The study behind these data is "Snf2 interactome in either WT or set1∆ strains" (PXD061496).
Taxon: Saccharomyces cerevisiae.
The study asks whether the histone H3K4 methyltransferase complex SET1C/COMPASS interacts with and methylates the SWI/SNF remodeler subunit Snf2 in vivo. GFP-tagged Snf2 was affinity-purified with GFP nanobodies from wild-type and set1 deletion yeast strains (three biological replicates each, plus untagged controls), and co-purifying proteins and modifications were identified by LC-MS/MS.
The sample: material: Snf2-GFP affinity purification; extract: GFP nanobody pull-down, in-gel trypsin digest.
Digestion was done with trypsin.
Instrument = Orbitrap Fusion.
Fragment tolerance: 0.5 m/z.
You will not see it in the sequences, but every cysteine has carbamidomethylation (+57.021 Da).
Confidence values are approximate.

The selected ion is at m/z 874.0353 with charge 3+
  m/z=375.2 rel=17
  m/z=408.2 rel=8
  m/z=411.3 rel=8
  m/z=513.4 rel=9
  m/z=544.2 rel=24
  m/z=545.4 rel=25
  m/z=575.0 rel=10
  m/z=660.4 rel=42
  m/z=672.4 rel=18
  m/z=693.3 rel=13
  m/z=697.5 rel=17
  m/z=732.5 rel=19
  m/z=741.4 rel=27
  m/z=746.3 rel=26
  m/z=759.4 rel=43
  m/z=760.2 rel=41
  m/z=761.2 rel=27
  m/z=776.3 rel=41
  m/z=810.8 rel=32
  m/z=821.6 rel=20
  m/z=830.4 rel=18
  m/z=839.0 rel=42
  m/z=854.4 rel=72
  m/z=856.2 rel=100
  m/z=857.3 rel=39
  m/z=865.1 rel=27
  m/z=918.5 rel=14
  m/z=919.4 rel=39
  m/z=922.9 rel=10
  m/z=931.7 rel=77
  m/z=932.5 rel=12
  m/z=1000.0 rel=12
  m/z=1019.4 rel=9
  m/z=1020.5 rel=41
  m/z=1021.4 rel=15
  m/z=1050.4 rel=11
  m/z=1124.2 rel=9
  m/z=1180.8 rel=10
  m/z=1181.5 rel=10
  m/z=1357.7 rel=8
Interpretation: YDEITHPPSTTDDEN(deam)GDKNDNGGK
Chance of being right: 0.70
Measured neutral mass: 2619.084 Da
Assignments:
  m/z=375.2 rel=17 annotation=y_4
  m/z=408.2 rel=8 annotation=b_3
  m/z=411.3 rel=8 annotation=?
  m/z=513.4 rel=9 annotation=?
  m/z=544.2 rel=24 annotation=?
  m/z=545.4 rel=25 annotation=?
  m/z=575.0 rel=10 annotation=y_11(2+)
  m/z=660.4 rel=42 annotation=?
  m/z=672.4 rel=18 annotation=?
  m/z=693.3 rel=13 annotation=?
  m/z=697.5 rel=17 annotation=?
  m/z=732.5 rel=19 annotation=y_7
  m/z=741.4 rel=27 annotation=b_6-H2O
  m/z=746.3 rel=26 annotation=?
  m/z=759.4 rel=43 annotation=b_6
  m/z=760.2 rel=41 annotation=?
  m/z=761.2 rel=27 annotation=?
  m/z=776.3 rel=41 annotation=?
  m/z=810.8 rel=32 annotation=?
  m/z=821.6 rel=20 annotation=?
  m/z=830.4 rel=18 annotation=y_8-NH3
  m/z=839.0 rel=42 annotation=?
  m/z=854.4 rel=72 annotation=?
  m/z=856.2 rel=100 annotation=b_7
  m/z=857.3 rel=39 annotation=b_7 isotope
  m/z=865.1 rel=27 annotation=?
  m/z=918.5 rel=14 annotation=?
  m/z=919.4 rel=39 annotation=?
  m/z=922.9 rel=10 annotation=?
  m/z=931.7 rel=77 annotation=y_18(2+)
  m/z=932.5 rel=12 annotation=?
  m/z=1000.0 rel=12 annotation=y_19(2+) or b_18-H2O(2+)
  m/z=1019.4 rel=9 annotation=y_10
  m/z=1020.5 rel=41 annotation=?
  m/z=1021.4 rel=15 annotation=?
  m/z=1050.4 rel=11 annotation=y_20(2+)
  m/z=1124.2 rel=9 annotation=?
  m/z=1180.8 rel=10 annotation=b_21(2+)
  m/z=1181.5 rel=10 annotation=?
  m/z=1357.7 rel=8 annotation=b_12